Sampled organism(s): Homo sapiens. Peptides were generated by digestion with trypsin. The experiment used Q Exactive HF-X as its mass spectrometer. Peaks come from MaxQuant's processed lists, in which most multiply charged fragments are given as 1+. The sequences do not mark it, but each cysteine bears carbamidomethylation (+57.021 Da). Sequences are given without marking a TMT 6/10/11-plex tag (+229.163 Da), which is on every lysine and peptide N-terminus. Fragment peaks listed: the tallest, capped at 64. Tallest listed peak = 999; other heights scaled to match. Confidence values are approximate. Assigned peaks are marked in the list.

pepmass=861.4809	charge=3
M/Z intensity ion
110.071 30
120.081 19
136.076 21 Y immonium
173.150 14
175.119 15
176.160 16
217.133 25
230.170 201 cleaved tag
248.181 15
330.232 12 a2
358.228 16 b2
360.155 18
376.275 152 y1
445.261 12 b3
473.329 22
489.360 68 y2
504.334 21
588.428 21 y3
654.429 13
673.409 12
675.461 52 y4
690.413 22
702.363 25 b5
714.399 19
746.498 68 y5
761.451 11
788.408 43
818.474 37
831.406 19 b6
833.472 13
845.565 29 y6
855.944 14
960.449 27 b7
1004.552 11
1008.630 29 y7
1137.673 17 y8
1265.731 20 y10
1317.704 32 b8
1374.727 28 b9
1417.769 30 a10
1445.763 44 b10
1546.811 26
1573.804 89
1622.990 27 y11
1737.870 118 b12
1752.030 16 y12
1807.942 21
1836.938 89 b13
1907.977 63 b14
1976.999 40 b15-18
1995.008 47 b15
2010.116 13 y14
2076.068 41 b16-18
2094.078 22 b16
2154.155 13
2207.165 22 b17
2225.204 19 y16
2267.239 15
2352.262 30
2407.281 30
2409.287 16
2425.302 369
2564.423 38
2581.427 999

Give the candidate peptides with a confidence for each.
GASQEEEKGAEYVASVLK (prob. 99%)

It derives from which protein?
Scinderin (SCIN, Q9Y6U3), residues 557 to 574.

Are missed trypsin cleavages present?
Count: 1. Location: after K8.

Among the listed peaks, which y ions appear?
y1, y2, y3, y4, y5, y6, y7, y8, y10, y11, y12, y14 and y16.

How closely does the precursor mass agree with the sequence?
We calculate m/z 861.4809, so the error is 0.0 ppm.